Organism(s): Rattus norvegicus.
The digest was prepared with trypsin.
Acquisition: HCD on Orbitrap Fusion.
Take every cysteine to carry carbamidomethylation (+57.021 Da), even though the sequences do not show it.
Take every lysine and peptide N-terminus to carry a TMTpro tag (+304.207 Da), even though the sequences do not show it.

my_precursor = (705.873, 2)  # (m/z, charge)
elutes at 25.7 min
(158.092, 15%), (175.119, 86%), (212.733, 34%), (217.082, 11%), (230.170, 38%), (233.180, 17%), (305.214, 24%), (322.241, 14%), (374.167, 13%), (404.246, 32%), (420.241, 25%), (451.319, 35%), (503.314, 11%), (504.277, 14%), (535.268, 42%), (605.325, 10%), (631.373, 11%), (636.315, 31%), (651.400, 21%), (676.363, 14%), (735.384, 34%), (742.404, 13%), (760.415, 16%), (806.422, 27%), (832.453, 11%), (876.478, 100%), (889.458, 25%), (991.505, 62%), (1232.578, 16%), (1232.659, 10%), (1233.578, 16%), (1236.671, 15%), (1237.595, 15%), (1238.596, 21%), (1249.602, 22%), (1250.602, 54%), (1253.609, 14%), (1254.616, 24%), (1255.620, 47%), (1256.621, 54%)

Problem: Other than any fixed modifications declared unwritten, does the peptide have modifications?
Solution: No, none.

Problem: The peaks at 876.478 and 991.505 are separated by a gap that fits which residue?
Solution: For a gap of 115.027, the match is aspartate (D), with residue mass 115.027.

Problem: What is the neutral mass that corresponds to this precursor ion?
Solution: 1409.731 Da, obtained as 2 × (m/z − 1.00728).

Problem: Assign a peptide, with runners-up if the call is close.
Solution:
  DDTVATLSER	near certain

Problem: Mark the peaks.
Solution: y1-NH3 158.092 | y1 175.119 | int DT 217.082 | intact tag 305.214 | y3-NH3 374.167 | b1 420.241 | y4 504.277 | b2 535.268 | y5 605.325 | b3 636.315 | y6 676.363 | b4 735.384 | b5 806.422 | y8 876.478 | b6-H2O 889.458 | y9 991.505

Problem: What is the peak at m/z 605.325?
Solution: For m/z 605.325, the assignment is y5: the last 5 residues (TLSER), charge 1+.

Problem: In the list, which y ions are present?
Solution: y1, y4, y5, y6, y8 and y9.

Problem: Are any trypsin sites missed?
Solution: No missed sites.

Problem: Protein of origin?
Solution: Trifunctional purine biosynthetic protein adenosine-3 (Gart, A6JLG8), residues 966 to 975.